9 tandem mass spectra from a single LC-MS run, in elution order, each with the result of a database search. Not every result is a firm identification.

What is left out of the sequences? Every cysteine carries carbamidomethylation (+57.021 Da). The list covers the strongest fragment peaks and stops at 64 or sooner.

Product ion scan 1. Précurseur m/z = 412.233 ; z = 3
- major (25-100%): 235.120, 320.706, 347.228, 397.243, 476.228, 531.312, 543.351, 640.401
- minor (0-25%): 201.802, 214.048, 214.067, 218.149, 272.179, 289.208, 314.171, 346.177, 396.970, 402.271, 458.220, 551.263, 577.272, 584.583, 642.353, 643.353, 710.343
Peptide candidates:
#1 HPTGTTPPVK(lac)K 0.35
Observed mass: 1233.677 Da
Assigned peaks: b2 at 235.12 | y4 2+ at 272.18 | y5 2+ at 320.71 | y2 at 347.23 | int(PVK(lac)) at 397.24 | b5-H2O at 476.23 | y4 at 543.35 | b6-H2O at 577.27 | y5 at 640.40

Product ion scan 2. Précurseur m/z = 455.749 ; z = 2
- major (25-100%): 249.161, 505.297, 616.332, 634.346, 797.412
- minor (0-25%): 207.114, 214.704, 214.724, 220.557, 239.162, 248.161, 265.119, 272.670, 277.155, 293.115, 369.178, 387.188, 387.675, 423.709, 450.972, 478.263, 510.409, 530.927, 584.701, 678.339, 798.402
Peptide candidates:
#1 LYEGK(lac)TK 0.75
Observed mass: 909.483 Da
Assigned peaks: y2 at 248.16 | a2 at 249.16 | int(YE-CO) at 265.12 | b2 at 277.16 | int(YE) at 293.12 | int(EGK(lac)-H2O) at 369.18 | int(EGK(lac)) at 387.19 | y4 at 505.30 | y5-H2O at 616.33 | y5 at 634.35 | y6 at 797.41

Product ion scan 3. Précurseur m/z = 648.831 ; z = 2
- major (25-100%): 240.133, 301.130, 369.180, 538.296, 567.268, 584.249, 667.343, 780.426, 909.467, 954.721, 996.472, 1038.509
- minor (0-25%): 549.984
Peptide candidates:
#1 EKEEIEK(lac)YR at M+1 0.90
Mods: lactylation on K7
Monoisotopic mass: 1294.6405 Da
Source protein: Pre-mRNA-processing factor 6 (PRPF6, O94906)
Observed mass: 1295.647 Da (M+1 peak)
Assigned peaks: b2-H2O at 240.13 | b3-H2O at 369.18 | y3 at 538.30 | y4 at 667.34 | y5 at 780.43 | y6 at 909.47 | y7 at 1038.51

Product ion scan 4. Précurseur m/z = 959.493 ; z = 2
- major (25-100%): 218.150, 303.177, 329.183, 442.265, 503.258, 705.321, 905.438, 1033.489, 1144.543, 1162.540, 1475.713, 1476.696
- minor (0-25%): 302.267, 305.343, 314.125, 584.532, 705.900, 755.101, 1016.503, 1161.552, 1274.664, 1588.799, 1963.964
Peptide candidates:
#1 K(lac)QISNLQQSISDAEQR at M+1 0.90
Mods: lactylation on K1
Monoisotopic mass: 1915.9599 Da
Source protein: Keratin, type II cytoskeletal 1 (KRT1, P04264)
Observed mass: 1916.971 Da (M+1 peak)
Assigned peaks: y2 at 303.18 | b2 at 329.18 | b3 at 442.27 | y4 at 503.26 | y6 at 705.32 | y8 at 905.44 | y9 at 1033.49 | y10 at 1161.55 | y13 at 1475.71 | y14 at 1588.80

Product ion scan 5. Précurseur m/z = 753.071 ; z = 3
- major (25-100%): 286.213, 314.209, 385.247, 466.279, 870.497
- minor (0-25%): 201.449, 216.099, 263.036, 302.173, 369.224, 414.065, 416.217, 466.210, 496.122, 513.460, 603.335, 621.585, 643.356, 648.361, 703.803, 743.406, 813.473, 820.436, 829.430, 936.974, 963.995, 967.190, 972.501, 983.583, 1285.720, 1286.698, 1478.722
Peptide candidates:
#1 K(lac)LASQGDSISSQLGPIHPPPR 0.90
Mods: lactylation on K1
Monoisotopic mass: 2256.1862 Da
Source protein: Far upstream element-binding protein 2 (KHSRP, Q92945)
Observed mass: 2256.191 Da
Assigned peaks: int(SQ) at 216.10 | a2 at 286.21 | y5 2+ at 302.17 | b2 at 314.21 | y3 at 369.22 | b3 at 385.25 | int(ISSQ) at 416.22 | y4 at 466.28 | y5 at 603.34 | y12 2+ at 643.36 | y14 2+ at 743.41 | y7 at 813.47 | y16-H2O 2+ at 820.44 | y16 2+ at 829.43 | y8 at 870.50 | y18 2+ at 936.97 | y19-NH3 2+ at 964.00 | b9 at 972.50 | y9 at 983.58 | y12 at 1285.72

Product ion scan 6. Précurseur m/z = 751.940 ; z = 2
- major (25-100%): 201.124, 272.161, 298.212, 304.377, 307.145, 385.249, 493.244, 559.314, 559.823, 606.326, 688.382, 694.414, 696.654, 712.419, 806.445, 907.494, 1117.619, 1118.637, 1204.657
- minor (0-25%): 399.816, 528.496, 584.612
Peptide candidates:
#1 IALSPITK(lac)LSVCK at M+1 0.90
Mods: lactylation on K8
Monoisotopic mass: 1500.8586 Da
Source protein: Nuclear pore complex protein Nup133 (NUP133, Q8WUM0)
Observed mass: 1501.865 Da (M+1 peak)
Assigned peaks: int(LS) at 201.12 | int(ALS) at 272.16 | b3 at 298.21 | y2 at 307.15 | b4 at 385.25 | y4 at 493.24 | y9 2+ at 559.31 | y5 at 606.33 | int(PITK(lac)LS) at 712.42 | y6 at 806.45 | y7 at 907.49 | y9 at 1117.62 | y10 at 1204.66

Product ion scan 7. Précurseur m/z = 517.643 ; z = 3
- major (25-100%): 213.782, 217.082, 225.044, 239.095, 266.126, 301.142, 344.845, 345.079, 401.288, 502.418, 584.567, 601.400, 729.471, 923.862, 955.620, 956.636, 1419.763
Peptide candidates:
#1 SEAGHLLLQK(lac)LLR at M+1 0.40
Observed mass: 1549.907 Da (M+1 peak)
Assigned peaks: b2 at 217.08 | int(AGH) at 266.13 | y3 at 401.29 | y4 at 601.40 | y5 at 729.47 | y7 at 955.62

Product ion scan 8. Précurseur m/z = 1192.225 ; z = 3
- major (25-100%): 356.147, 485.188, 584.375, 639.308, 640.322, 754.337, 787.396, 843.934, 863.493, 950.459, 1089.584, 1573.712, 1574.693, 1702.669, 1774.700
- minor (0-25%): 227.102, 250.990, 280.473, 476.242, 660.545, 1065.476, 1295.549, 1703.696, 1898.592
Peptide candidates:
#1 GILK(lac)HLEPEPEEEIIAEDYDDDPVDYEATR at M+2 0.40
Observed mass: 3573.653 Da (M+2 peak)
Assigned peaks: int(EP) at 227.10 | int(EPE) at 356.15 | y4 at 476.24 | int(EPEE) at 485.19 | y5 at 639.31 | y6 at 754.34 | b13 2+ at 787.40 | b14 2+ at 843.93 | b7 at 863.49 | y8 at 950.46 | y9 at 1065.48 | b9 at 1089.58 | y11 at 1295.55 | y14 at 1702.67

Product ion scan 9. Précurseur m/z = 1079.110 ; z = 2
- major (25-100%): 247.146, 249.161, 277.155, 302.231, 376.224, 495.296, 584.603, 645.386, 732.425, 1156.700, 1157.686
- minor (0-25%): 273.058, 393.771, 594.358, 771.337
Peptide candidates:
#1 YIVFVTNYPLTISGK(lac)IQK at M+1 0.40
Observed mass: 2156.205 Da (M+1 peak)
Assigned peaks: int(VF) at 247.15 | a2 at 249.16 | b2 at 277.16 | b3 at 376.22 | y5 at 645.39 | y6 at 732.43 | y10 at 1156.70

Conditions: The sample originates from Homo sapiens. HepG2 cell lysates were digested in solution with trypsin. Peptides were enriched with pan anti-Kla or pan anti-Kac antibody beads in NETN buffer, eluted with 0.1% TFA, and analysed label-free on a Q Exactive HF. Experimental condition: strain: HepG2; material: cells; health: hepatoblastoma; genotype: wild type; extract: lysine lactylation peptide enrichment (pan anti-Kla). Protease: trypsin. Fragmentation was carried out by HCD, with Q Exactive HF as the instrument.